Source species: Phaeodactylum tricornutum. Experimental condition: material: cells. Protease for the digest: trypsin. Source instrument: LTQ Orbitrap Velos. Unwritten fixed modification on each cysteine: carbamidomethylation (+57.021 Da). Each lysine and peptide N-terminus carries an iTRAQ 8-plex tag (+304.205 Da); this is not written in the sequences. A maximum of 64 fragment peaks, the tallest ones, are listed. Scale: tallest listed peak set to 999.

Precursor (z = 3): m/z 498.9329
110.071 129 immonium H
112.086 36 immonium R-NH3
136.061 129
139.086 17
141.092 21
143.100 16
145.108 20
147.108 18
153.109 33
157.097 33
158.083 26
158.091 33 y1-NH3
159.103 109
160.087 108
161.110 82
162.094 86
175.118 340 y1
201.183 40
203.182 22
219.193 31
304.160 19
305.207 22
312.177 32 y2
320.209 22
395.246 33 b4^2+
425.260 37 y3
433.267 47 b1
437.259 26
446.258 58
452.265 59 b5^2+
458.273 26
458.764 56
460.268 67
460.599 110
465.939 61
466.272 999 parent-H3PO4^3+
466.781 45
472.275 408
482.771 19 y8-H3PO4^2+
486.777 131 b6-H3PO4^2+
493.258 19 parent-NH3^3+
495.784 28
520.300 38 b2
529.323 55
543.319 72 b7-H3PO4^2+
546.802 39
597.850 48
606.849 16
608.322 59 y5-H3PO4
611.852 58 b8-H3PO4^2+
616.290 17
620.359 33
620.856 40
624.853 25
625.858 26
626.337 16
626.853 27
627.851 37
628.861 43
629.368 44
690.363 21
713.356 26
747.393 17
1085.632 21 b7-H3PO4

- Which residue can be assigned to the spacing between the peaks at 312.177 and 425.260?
  The observed gap, 113.083, agrees with the residue mass of leucine or isoleucine (L/I), 113.084.

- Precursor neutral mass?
  1493.777 Da; that is (m/z − 1.00728) times 3.

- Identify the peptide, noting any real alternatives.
  QSLRNS[Phospho]IHR
Confidence in the match: 99%
Next best: none found

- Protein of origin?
  CRAL-TRIO domain-containing protein (PHATRDRAFT_33651, B7FTH2), residues 22 to 30.

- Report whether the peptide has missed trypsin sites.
  1 left uncut: after R4.